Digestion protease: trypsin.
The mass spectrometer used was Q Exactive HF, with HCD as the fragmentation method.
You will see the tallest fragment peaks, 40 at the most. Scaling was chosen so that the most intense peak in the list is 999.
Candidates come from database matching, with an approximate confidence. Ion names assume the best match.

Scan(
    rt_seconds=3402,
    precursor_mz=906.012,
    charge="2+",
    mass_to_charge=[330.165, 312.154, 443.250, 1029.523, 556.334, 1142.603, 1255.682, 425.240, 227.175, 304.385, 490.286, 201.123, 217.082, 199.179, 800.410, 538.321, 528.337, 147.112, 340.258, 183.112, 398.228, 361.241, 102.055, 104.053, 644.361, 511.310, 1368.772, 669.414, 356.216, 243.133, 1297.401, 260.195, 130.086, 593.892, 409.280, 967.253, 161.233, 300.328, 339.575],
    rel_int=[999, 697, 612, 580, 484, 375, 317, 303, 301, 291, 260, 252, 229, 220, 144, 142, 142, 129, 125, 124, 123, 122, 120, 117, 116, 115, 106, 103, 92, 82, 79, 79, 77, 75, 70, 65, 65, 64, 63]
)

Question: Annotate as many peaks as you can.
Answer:
y1 +K	147.112
y2 +L	260.195
y3 +T	361.241
y4 +E	490.286
y6 +YF	800.410
y8 +TQ	1029.523
y9 +I	1142.603
y10 +L	1255.682
y11 +L	1368.772
b2 +IS	201.123
b3 +E	330.165
b4 +L	443.250
b5 +L	556.334
b6 +L	669.414
y1-NH3	130.086
b2-H2O	183.112
b3-H2O	312.154
b4-H2O	425.240
b5-H2O	538.321
a5	528.337
LL-CO internal	199.179
SE internal	217.082
LL internal	227.175
EL internal	243.133
LLL internal	340.258
ELL internal	356.216
imm(E)	102.055

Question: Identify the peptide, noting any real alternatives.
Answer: ISELLLITQYFETLK
Confidence: 99%

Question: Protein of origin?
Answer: Band 7 domain-containing protein (PCOR1329_LOCUS4176, A0ABN9PR64, Prorocentrum cordatum), residues 248 to 262; it is shared, with other genes numbering 3.

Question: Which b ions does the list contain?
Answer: b2, b3, b4, b5 and b6.

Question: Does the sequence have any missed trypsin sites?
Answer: None present.